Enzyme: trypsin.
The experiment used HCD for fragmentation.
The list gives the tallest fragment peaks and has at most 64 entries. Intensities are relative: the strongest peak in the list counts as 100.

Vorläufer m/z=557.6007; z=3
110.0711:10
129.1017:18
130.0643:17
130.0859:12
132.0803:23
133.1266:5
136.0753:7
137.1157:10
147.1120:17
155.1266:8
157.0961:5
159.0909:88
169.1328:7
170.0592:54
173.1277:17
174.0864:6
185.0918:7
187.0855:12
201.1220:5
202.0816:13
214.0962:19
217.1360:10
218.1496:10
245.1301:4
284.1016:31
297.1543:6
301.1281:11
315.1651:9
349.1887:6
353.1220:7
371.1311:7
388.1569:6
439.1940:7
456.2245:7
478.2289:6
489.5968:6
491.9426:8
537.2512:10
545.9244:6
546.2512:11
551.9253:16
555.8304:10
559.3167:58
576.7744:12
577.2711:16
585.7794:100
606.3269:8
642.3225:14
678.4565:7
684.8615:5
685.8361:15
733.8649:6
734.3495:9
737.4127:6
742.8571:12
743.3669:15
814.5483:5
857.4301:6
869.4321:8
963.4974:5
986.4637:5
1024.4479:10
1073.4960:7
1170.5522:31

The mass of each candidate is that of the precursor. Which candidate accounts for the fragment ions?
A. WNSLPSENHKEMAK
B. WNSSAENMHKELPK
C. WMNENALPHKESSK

It is A, WNSLPSENHKEMAK.

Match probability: 99%
Fragment annotation:
| m/z | ion |
|---|---|
| 147.1120 | y1 |
| 218.1496 | y2 |
| 349.1887 | y3 |
| 478.2289 | y4 |
| 606.3269 | y5 |
| 857.4301 | y7 |
| 986.4637 | y8 |
| 1073.4960 | y9 |
| 537.2512 | y9²⁺ |
| 1170.5522 | y10 |
| 585.7794 | y10²⁺ |
| 642.3225 | y11²⁺ |
| 685.8361 | y12²⁺ |
| 742.8571 | y13²⁺ |
| 301.1281 | b2 |
| 388.1569 | b3 |
| 129.1017 | y1-H2O |
| 130.0859 | y1-NH3 |
| 201.1220 | y2-NH3 |
| 576.7744 | y10-H2O²⁺ |
| 577.2711 | y10-NH3²⁺ |
| 733.8649 | y13-H2O²⁺ |
| 734.3495 | y13-NH3²⁺ |
| 284.1016 | b2-NH3 |
| 371.1311 | b3-NH3 |
| 551.9253 | prec-NH3³⁺ |
| 157.0961 | internal-PS-CO |
| 174.0864 | internal-NS-CO |
| 185.0918 | internal-PS |
| 202.0816 | internal-NS |
| 297.1543 | internal-NSL-H2O |
| 315.1651 | internal-NSL |
| 110.0711 | immonium H |
| 159.0909 | immonium W |